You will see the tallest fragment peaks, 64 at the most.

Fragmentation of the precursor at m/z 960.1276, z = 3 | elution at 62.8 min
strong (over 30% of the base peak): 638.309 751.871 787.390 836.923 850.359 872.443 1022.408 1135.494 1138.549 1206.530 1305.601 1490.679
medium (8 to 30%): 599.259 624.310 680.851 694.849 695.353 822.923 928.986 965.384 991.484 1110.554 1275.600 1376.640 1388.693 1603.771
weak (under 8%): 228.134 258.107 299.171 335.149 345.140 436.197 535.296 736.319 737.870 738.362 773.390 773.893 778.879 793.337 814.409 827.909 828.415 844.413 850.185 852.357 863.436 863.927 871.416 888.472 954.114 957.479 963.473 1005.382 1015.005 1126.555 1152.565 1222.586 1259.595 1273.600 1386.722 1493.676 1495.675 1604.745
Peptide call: SSTSPDRIFFHLNAVALGDGGHYTC[Carbamidomethyl]R (prob. 0.99)
PTMs: carbamidomethylation on C25; Calculated mass: 2877.3617 Da; Error: -0.2 ppm; Matched intensity: 89%; Bonds covered: 18 of 25; Organism: Homo sapiens; Precursor neutral mass: 2877.361 Da; Order not shown by the fragments: S1-D6, R7-I8, C25-R26
Fragment matches: 228.134 internal-LN, 258.107 b3-H2O, 299.171 internal-LNA, 335.149 y2, 345.140 b4-H2O, 436.197 y3, 599.259 y4, 638.309 b11++, 694.849 b12++, 695.353 b12++ isotope, 736.319 y5, 751.871 b13++, 778.879 b14-NH3++, 787.390 b14++, 793.337 y6, 827.909 b15-H2O++, 828.415 b15-NH3++, 836.923 b15++, 844.413 b8, 850.359 y7, 863.436 b16-H2O++, 863.927 b16-NH3++, 872.443 b16++, 928.986 b17++, 954.114 precursor-H2O+++, 965.384 y8, 991.484 b9, 1005.382 y9-NH3, 1015.005 b19++, 1022.408 y9, 1110.554 a10, 1135.494 y10, 1138.549 b10, 1152.565 y20++, 1206.530 y11, 1275.600 b11, 1305.601 y12, 1376.640 y13, 1388.693 b12, 1490.679 y14, 1603.771 y15

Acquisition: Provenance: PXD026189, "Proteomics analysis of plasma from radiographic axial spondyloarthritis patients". The sample was prepared from Homo sapiens. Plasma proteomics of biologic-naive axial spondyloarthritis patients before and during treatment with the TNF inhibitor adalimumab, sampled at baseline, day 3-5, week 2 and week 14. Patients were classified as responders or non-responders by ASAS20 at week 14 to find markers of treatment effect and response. Sample details: material: depleted plasma; treatment: adalimumab; clinical group: axial spondyloarthritis, non-responder. The peptides result from digestion with trypsin. Spectra from Q Exactive HF.